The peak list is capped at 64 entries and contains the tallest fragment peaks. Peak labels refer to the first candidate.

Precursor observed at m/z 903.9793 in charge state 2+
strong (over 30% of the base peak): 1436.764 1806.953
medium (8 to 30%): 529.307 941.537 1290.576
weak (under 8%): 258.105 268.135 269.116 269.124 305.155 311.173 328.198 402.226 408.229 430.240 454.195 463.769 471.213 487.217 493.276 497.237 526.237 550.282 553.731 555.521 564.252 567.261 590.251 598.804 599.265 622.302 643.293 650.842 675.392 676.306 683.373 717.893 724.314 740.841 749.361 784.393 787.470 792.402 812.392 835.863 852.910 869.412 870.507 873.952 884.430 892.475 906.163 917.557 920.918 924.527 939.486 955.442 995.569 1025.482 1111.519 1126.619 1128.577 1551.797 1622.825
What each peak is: 787.470 [y7]; 924.527 [y8 +H]; 995.569 [y9 +A]; 1126.619 [y10 +M]; 1436.764 [y13 +PNV]; 1551.797 [y14 +D]; 1622.825 [y15 +A]; 812.392 [b8]; 1806.953 [prec]
Proposed peptide: ALADPNVMAHLEGLTVR
Confidence in the match: medium
Observed mass: 1805.944 Da

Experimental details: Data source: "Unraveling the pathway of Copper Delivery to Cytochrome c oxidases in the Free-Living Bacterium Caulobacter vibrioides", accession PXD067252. This sample is of Caulobacter vibrioides NA1000 origin. Proteins were subjected to digestion with trypsin. Measurements were performed with timsTOF Pro as the instrument.